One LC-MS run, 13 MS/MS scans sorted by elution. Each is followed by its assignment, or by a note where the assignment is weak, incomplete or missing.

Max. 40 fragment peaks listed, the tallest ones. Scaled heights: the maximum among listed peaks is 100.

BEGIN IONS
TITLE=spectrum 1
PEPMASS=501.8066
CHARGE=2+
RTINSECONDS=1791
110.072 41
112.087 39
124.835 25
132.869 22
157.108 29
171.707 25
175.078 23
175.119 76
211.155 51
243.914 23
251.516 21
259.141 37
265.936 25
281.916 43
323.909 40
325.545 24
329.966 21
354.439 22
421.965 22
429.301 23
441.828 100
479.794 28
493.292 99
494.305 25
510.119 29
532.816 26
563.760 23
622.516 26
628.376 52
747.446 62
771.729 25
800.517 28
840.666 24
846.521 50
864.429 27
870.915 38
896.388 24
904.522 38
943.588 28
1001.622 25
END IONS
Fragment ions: 112.087 (immonium R-NH3), 157.108 (y1-H2O), 175.119 (y1), 493.292 (parent-NH3^2), 628.376 (b6), 747.446 (y7), 846.521 (y8)
ID: RVVTTASIR (60%) or RETLKSLR (15%) or something unlisted (25%)
More than one sequence is compatible with the scan.

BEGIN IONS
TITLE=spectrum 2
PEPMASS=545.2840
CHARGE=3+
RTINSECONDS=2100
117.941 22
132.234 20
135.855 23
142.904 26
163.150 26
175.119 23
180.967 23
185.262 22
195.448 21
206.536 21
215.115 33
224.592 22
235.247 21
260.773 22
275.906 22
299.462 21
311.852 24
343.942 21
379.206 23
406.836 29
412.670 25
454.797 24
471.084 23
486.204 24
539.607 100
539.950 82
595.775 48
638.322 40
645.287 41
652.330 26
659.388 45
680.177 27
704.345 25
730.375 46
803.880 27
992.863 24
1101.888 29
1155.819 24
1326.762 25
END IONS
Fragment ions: 175.119 (y1), 215.115 (b5^2), 539.607 (parent-NH3^3), 595.775 (b13^2), 645.287 (b7), 652.330 (b14^2), 659.388 (y7), 730.375 (b16^2)
ID: RGTGGSESSRASGLVGR (90%)
Molecular formula: C63H112N26O25
Theoretical neutral mass: 1632.8292 Da

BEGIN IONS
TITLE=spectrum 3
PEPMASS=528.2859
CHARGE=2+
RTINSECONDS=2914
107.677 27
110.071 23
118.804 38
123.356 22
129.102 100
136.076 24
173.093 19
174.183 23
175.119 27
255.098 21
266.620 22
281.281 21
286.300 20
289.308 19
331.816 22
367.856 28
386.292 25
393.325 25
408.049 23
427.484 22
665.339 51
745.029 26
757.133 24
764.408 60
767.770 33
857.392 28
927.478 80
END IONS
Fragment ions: 136.076 (immonium Y), 175.119 (y1), 665.339 (y6), 764.408 (y7), 927.478 (y8)
ID: KYVNAFSAR (95%)
Molecular formula: C48H74N14O13
Theoretical neutral mass: 1054.5560 Da

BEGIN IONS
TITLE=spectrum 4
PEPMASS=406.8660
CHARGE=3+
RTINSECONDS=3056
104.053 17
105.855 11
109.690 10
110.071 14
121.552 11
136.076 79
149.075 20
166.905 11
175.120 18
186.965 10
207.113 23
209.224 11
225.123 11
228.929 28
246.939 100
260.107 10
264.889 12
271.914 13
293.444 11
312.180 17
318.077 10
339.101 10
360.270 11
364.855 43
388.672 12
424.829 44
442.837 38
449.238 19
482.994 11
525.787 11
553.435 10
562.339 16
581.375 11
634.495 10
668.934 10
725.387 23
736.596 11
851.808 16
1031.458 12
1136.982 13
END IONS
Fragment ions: 104.053 (immonium M), 110.071 (immonium H), 136.076 (immonium Y), 175.120 (y1), 207.113 (a2), 225.123 (y3^2), 312.180 (y2), 449.238 (y3), 725.387 (y5)
ID: AYMQYIHHR (80%) or something unlisted (20%)

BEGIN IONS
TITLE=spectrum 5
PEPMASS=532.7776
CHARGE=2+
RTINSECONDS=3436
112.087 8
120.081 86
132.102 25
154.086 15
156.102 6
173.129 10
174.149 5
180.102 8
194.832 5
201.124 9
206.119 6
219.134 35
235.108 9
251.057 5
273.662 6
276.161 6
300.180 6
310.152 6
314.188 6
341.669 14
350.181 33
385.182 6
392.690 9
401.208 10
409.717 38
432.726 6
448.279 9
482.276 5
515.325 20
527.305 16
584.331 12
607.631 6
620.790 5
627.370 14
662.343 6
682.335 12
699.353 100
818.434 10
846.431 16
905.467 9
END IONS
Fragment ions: 112.087 (immonium R-NH3), 120.081 (immonium F), 132.102 (y1), 201.124 (y2-H2O), 219.134 (y2), 235.108 (int FS), 341.669 (b6-NH3^2), 350.181 (b6^2), 527.305 (b4), 584.331 (b5), 682.335 (b6-NH3), 699.353 (b6), 846.431 (b7)
ID: RKNQGDFSL (90%)
Molecular formula: C45H73N15O15
Theoretical neutral mass: 1063.5411 Da

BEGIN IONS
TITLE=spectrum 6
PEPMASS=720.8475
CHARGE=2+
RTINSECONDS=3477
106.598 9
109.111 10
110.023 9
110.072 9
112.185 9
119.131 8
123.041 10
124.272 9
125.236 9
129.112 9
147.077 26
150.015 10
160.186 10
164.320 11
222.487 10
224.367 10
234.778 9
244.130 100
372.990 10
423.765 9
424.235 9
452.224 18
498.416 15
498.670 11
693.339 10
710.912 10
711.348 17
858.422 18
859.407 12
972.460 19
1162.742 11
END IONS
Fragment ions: 110.072 (immonium H), 147.077 (y1), 244.130 (y2), 424.235 (a4), 452.224 (b4), 693.339 (b7-H2O), 711.348 (b7), 858.422 (b8), 972.460 (b9)
ID: SLNHSTAFNPQPQ (99%)
Molecular formula: C62H93N19O21
Theoretical neutral mass: 1439.6793 Da

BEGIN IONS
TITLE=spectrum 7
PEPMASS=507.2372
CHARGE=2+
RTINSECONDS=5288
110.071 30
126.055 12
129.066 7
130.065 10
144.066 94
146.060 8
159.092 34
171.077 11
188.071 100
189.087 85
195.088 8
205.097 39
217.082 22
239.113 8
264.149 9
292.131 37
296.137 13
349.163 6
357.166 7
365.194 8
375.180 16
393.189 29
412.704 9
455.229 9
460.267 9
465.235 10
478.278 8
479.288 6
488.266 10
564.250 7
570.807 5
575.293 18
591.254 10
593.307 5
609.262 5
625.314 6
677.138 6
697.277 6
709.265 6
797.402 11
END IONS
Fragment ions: 110.071 (immonium H), 159.092 (immonium W), 189.087 (a2), 205.097 (y1), 217.082 (b2), 292.131 (y2), 296.137 (int GHT), 393.189 (int TPGH), 591.254 (b6-H2O), 593.307 (int PGHTLS), 609.262 (b6), 625.314 (y5-H2O), 797.402 (y7)
ID: DTPGHTLSW (85%) or something unlisted (15%)
Molecular formula: C45H64N12O15
Theoretical neutral mass: 1012.4614 Da

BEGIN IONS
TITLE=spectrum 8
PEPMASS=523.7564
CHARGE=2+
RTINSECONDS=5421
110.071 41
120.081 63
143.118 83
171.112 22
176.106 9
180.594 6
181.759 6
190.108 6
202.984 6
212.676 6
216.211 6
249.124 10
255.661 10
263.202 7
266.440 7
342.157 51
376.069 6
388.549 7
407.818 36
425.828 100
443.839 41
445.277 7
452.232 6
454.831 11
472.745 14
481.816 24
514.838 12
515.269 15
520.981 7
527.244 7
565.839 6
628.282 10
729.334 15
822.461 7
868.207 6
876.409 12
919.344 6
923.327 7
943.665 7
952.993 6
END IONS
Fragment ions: 110.071 (immonium H), 120.081 (immonium F), 143.118 (a2), 171.112 (b2), 249.124 (int FT), 342.157 (y2), 527.244 (y4), 628.282 (y5), 729.334 (y6), 876.409 (y7)
ID: AVFTTGQHW (99%)
Molecular formula: C49H67N13O13
Theoretical neutral mass: 1045.4981 Da

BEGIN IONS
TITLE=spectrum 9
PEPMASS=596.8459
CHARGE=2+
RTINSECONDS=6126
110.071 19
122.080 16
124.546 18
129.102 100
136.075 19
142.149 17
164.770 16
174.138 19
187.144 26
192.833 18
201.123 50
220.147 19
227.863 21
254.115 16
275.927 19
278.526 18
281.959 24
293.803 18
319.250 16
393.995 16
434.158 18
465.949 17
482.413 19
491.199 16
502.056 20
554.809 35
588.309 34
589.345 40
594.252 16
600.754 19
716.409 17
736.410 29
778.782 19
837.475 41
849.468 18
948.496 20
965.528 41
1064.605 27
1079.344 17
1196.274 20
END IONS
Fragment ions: 589.345 (y5), 736.410 (y6), 837.475 (y7), 948.496 (y8-NH3), 965.528 (y8), 1064.605 (y9)
ID: KVQTFPFLGR (99%)
Molecular formula: C57H89N15O13
Theoretical neutral mass: 1191.6764 Da

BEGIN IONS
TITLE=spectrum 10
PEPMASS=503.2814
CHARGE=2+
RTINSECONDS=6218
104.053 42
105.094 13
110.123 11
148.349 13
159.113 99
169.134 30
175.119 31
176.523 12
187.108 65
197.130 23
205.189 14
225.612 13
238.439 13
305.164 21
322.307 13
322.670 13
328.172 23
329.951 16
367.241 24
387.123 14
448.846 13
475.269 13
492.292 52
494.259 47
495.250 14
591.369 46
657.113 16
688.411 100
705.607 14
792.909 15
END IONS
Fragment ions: 104.053 (immonium M), 159.113 (a2), 169.134 (int PV-CO), 175.119 (y1), 187.108 (b2), 197.130 (int PV), 305.164 (y2-NH3), 328.172 (int VMP), 475.269 (y4-NH3), 492.292 (y4), 591.369 (y5), 688.411 (y6)
ID: SVMPVVAFR (99%)
Molecular formula: C46H76N12O11S
Theoretical neutral mass: 1004.5477 Da

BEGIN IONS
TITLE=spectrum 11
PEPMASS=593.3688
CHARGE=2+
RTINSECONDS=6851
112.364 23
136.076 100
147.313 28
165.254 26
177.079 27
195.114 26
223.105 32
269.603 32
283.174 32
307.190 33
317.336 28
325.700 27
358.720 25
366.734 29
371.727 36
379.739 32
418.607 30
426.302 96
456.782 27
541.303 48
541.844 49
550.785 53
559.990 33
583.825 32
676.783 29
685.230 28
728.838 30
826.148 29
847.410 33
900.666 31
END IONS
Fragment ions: nothing assigned
ID: no confident match

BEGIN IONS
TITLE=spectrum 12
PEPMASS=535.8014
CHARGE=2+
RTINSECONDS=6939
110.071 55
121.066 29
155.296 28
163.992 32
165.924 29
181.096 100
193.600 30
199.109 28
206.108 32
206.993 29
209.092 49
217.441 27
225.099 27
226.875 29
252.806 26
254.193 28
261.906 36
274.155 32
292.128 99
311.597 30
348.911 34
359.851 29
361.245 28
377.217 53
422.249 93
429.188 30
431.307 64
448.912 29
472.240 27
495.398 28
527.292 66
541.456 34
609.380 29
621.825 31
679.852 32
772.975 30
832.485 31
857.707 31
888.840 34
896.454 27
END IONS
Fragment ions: nothing assigned
ID: none found

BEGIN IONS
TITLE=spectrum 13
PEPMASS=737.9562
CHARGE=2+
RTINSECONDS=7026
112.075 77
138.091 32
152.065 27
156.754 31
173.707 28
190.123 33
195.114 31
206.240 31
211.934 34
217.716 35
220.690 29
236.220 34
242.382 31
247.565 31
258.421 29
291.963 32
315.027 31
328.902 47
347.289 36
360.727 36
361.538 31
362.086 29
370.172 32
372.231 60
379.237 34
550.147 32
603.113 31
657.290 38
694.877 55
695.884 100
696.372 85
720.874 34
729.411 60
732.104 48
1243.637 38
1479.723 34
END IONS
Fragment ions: nothing assigned
ID: unassigned

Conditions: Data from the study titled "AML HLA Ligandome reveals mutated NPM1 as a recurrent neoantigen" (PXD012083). Sample from Homo sapiens. The sample: material: peripheral blood mononuclear cells; clinical group: acute myeloid leukemia; extract: HLA-bound peptides (immunoprecipitation). The peptides went into the measurement without being digested by a protease. Acquired with HCD fragmentation.